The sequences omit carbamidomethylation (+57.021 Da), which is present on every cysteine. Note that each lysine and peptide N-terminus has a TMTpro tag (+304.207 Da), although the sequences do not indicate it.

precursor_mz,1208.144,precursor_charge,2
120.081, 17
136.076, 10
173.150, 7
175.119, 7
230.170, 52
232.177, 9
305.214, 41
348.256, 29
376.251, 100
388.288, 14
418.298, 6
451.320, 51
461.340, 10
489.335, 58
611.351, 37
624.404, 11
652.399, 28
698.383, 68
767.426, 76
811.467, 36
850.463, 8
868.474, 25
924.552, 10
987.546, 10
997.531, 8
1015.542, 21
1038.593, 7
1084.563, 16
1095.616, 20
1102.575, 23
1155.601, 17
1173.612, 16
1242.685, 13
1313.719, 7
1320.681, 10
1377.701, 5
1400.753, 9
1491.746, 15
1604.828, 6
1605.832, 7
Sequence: ALYDTFSAFGNILSCK (firm, 99%)
PTMs: only the fixed ones
Molecular formula: C98[13C]14H173N21[15N]4O31S
Order not shown by the fragments: none
Fragment matches:
120.081, 17 = Imm-F
136.076, 10 = Imm-Y
173.150, 7 = n/a
175.119, 7 = n/a
230.170, 52 = n/a
232.177, 9 = n/a
305.214, 41 = intact tag
348.256, 29 = a1
376.251, 100 = b1
388.288, 14 = n/a
418.298, 6 = n/a
451.320, 51 = y1
461.340, 10 = a2
489.335, 58 = b2
611.351, 37 = y2
624.404, 11 = a3
652.399, 28 = b3
698.383, 68 = y3
767.426, 76 = b4
811.467, 36 = y4
850.463, 8 = b5-H2O
868.474, 25 = b5
924.552, 10 = y5
987.546, 10 = a6
997.531, 8 = b6-H2O
1015.542, 21 = b6
1038.593, 7 = y6
1084.563, 16 = b7-H2O
1095.616, 20 = y7
1102.575, 23 = b7
1155.601, 17 = b8-H2O
1173.612, 16 = b8
1242.685, 13 = y8
1313.719, 7 = y9
1320.681, 10 = b9
1377.701, 5 = b10
1400.753, 9 = y10
1491.746, 15 = b11
1604.828, 6 = b12
1605.832, 7 = b12 M+1

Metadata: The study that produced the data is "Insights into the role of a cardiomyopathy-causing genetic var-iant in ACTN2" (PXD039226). The biological source of the sample is Mus musculus. E15.5 ventricular samples prepared and TMTpro 16-plex labelled with the EasyPep mini MS sample prep kit; LC-MS/MS on a Q Exactive HF; Proteome Discoverer 2.2 search against UniProt at 5% FDR. Recorded for this sample: strain: C57BL/6J; material: embryonic heart ventricle; time: embryonic day 15.5; multiplexed genotypes: wild type and homozygous Actn2 p.Met228Thr (6 each). Protease used: trypsin. Tandem mass spectra were obtained on Q Exactive HF.